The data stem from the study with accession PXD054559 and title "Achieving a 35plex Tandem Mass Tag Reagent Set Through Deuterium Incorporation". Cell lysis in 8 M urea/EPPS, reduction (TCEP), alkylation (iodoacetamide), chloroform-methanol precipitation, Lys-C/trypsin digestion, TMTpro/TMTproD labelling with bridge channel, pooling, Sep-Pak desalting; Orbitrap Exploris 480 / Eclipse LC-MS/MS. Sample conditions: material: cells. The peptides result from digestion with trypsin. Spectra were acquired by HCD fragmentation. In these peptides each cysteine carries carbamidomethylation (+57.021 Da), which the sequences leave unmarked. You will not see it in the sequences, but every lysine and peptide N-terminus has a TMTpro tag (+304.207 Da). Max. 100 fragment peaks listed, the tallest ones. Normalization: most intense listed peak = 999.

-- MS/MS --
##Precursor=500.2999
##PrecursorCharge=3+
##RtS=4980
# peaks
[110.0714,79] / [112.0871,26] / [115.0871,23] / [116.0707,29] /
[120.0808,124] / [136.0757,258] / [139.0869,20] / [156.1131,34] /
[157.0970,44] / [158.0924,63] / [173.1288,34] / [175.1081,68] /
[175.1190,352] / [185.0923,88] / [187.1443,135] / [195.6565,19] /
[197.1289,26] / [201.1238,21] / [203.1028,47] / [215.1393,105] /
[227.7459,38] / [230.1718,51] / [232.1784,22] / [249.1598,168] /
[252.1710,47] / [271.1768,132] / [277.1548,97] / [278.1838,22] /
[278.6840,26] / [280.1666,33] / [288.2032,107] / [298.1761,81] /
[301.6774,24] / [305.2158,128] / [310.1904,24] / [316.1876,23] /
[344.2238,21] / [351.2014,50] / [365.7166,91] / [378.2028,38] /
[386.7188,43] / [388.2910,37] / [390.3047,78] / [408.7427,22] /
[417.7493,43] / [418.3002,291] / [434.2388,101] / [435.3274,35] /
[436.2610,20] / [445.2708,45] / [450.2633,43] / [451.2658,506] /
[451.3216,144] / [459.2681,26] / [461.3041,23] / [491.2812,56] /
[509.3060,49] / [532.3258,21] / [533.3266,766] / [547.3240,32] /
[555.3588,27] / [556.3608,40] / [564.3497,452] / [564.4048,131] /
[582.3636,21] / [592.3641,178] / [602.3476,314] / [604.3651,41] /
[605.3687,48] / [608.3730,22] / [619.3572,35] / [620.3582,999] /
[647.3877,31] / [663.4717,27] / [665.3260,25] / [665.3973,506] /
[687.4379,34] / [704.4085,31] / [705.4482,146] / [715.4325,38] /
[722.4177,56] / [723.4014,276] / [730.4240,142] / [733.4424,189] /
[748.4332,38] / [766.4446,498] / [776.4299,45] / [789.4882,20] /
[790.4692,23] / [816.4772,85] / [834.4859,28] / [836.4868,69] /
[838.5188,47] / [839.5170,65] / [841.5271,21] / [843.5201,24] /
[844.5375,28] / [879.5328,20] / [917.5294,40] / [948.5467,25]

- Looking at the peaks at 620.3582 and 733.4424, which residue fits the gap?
  Gap of 113.0842 observed, consistent with residue mass 113.0841 for leucine or isoleucine (L/I).

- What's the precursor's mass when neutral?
  1497.878 Da, found by subtracting 1.00728 from the m/z and multiplying the difference by 3.

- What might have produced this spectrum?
  LDSLTTLYLR, 99%

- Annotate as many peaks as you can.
  imm(R-NH3) (112.0871); imm(Y) (136.0757); y1-NH3+ (158.0924); int(SL-CO) (173.1288); int(TT-CO) (175.1081); y1+ (175.1190); int(TT-H2O) (185.0923); int(LT-CO) (187.1443); int(LT-H2O) (197.1289); int(SL) (201.1238); int(TT) (203.1028); int(LT) (215.1393); int(LY-CO) (249.1598); y2-NH3+ (271.1768); int(LY) (277.1548); y2+ (288.2032); int(LTT-H2O) (298.1761); whole tag (305.2158); int(LTT) (316.1876); int(TLY) (378.2028); a1+ (390.3047); b1+ (418.3002); y3-NH3+ (434.2388); y3+ (451.2658); b2+ (533.3266); y4-NH3+ (547.3240); y4+ (564.3497); a3+ (592.3641); b3-H2O+ (602.3476); b3+ (620.3582); y5-H2O+ (647.3877); y5+ (665.3973); a4+ (705.4482); b4-H2O+ (715.4325); b4+ (733.4424); y6-H2O+ (748.4332); y6+ (766.4446); b5-H2O+ (816.4772); b5+ (834.4859); y7+ (879.5328); b6-H2O+ (917.5294); y8-H2O+ (948.5467)

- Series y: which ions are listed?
  y1, y2, y3, y4, y5, y6 and y7.

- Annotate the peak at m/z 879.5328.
  The identity of the m/z 879.5328 peak is y7+: the last 7 residues (LTTLYLR), charge 1+.

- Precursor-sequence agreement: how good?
  Taking 500.2982 as the calculated m/z, the error equals +3.4 ppm.